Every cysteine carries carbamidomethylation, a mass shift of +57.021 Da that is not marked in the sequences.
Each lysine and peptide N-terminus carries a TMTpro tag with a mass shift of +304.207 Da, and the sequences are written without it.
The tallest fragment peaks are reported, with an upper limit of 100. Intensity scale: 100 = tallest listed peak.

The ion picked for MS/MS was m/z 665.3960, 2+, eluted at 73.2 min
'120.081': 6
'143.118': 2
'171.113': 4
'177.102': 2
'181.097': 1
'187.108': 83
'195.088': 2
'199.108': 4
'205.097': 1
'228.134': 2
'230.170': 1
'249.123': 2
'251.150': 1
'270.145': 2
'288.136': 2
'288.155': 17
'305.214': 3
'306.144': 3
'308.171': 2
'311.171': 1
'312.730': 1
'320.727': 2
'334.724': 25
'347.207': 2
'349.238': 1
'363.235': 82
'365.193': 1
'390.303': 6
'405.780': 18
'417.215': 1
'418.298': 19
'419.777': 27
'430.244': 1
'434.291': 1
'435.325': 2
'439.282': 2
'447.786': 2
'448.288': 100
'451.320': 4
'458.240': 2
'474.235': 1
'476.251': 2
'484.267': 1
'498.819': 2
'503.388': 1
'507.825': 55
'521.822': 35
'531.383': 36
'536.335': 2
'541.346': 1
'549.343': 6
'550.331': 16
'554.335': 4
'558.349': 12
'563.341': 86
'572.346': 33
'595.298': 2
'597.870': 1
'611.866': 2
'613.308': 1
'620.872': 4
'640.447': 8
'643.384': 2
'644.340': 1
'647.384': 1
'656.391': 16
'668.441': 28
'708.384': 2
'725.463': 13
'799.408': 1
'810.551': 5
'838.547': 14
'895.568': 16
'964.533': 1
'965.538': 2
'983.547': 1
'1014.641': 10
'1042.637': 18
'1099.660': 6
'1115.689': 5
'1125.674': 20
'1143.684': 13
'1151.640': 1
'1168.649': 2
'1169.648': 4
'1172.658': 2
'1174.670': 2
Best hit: ILHGLGFTPA 0.99
Formula: C57[13C]7H101N13[15N]2O15
Calculated mass: 1328.7777 Da
Share of listed intensity explained: 70%
From protein: ATP-binding cassette sub-family F member 2 (Abcf2, Q99LE6)
Residues whose order the peaks leave open: none
Peaks accounted for: imm F = 120.081; internal GL-28 = 143.118; internal GL = 171.113; internal GF-28 = 177.102; internal TP-18 = 181.097; y2 = 187.108; internal HG = 195.088; internal TP = 199.108; internal GF = 205.097; internal GLG = 228.134; internal FT = 249.123; internal LH = 251.150; y3-18 = 270.145; internal GFT-18 = 288.136; y3 = 288.155; tag ion = 305.214; internal GFT = 306.144; internal LHG = 308.171; internal HGLG = 365.193; a1 = 390.303; y4-18 = 417.215; b1 = 418.298; b5(2+) = 419.777; b6-18(2+) = 439.282; b6(2+) = 448.288; y5-18 = 474.235; a2 = 503.388; b7(2+) = 521.822; b2 = 531.383; b8-18(2+) = 563.341; b8(2+) = 572.346; b9-18(2+) = 611.866; b9(2+) = 620.872; a3 = 640.447; y7-18 = 644.340; parent-18(2+) = 656.391; b3 = 668.441; b4 = 725.463; y8 = 799.408; a5 = 810.551; b5 = 838.547; b6 = 895.568; a7 = 1014.641; b7 = 1042.637; a8 = 1115.689; b8-18 = 1125.674; b8 = 1143.684

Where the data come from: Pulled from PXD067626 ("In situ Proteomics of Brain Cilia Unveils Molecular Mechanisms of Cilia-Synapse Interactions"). The sample analysed here came from Mus musculus. Recorded for this sample: extract: streptavidin-enriched biotinylated proteins; fraction: fraction 10. Protease for the digest: trypsin. Spectra were acquired by HCD fragmentation.